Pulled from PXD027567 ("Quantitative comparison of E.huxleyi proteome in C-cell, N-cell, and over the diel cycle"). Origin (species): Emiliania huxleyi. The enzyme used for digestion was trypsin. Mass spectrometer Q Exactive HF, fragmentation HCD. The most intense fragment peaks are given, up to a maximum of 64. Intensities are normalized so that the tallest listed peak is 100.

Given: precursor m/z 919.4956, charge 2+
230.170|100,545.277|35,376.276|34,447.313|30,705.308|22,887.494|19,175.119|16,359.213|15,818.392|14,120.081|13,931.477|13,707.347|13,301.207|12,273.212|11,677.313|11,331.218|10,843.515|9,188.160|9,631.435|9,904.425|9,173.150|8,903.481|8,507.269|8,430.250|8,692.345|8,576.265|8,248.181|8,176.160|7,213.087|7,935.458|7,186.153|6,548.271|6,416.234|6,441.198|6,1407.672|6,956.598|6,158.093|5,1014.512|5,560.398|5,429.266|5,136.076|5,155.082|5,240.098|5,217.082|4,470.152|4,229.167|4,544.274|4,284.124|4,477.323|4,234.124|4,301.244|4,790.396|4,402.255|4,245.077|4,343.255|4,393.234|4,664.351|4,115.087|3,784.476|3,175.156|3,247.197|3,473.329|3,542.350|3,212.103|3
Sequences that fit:
* [TMT6plex]-EGC[Carbamidomethyl]ELIM[Oxidation]EAIAK[TMT6plex], secure
Calculated mass: 1836.9731 Da
Mass error: +1.9 ppm
Bonds covered: 10 of 11
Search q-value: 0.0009
From protein: phosphopyruvate hydratase (ENO1, R1ELY8)
Precursor neutral mass: 1836.977 Da
Stretches of unproven order: M7-E8
Marked peaks:
| m/z | ion |
|---|---|
| 376.276 | y1 |
| 447.313 | y2 |
| 560.398 | y3 |
| 631.435 | y4 |
| 359.213 | b1 |
| 416.234 | b2 |
| 576.265 | b3 |
| 705.308 | b4 |
| 818.392 | b5 |
| 931.477 | b6 |
| 843.515 | y6-CH4SO |
| 956.598 | y7-CH4SO |
| 1014.512 | b7-CH4SO |
| 331.218 | a1 |
| 548.271 | a3 |
| 677.313 | a4 |
| 790.396 | a5 |
| 903.481 | a6 |
| 887.494 | precursor-CH4SO²⁺ |
| 230.170 | tag ion |